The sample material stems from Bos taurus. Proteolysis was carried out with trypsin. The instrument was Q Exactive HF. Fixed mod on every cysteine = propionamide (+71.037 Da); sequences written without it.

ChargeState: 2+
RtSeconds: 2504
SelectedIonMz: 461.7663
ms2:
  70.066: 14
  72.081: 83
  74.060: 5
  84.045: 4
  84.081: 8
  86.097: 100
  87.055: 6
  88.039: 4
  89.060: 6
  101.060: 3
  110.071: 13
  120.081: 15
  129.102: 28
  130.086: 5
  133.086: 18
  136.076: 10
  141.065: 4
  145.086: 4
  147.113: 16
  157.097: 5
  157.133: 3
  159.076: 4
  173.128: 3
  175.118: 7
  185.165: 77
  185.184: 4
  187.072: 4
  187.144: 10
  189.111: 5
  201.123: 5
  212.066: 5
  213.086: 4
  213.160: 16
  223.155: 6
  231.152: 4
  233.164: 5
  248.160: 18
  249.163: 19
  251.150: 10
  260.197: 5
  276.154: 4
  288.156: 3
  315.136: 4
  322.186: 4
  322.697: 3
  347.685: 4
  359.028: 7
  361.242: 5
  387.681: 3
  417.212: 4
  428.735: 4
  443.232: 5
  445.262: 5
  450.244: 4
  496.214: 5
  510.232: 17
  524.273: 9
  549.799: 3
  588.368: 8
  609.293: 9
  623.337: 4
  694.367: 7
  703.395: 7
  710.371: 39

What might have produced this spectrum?
VISVTFEK
Assignment confidence: almost certain
Competing matches: n/a

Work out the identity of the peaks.
72.081: immonium V, 74.060: immonium T, 84.045: immonium E-H2O, 84.081: immonium K-NH3, 86.097: immonium L/I, 120.081: immonium F, 129.102: y(1)-H2O+, 130.086: y(1)-NH3+, 147.113: y(1)+, 173.128: int(IS-CO), 185.165: a(2)+, 201.123: int(IS), 213.160: b(2)+, 276.154: y(2)+, 288.156: int(SVT), 524.273: y(4)+, 623.337: y(5)+, 710.371: y(6)+

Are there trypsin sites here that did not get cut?
Zero missed sites.

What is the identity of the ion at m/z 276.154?
The signal at m/z 276.154 corresponds to y(2)+, namely the last 2 residues (EK), charge 1+.

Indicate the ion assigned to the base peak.
Ion: immonium L/I. m/z: 86.097. Corresponds to the immonium ion of leucine or isoleucine.

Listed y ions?
y1, y2, y4, y5 and y6.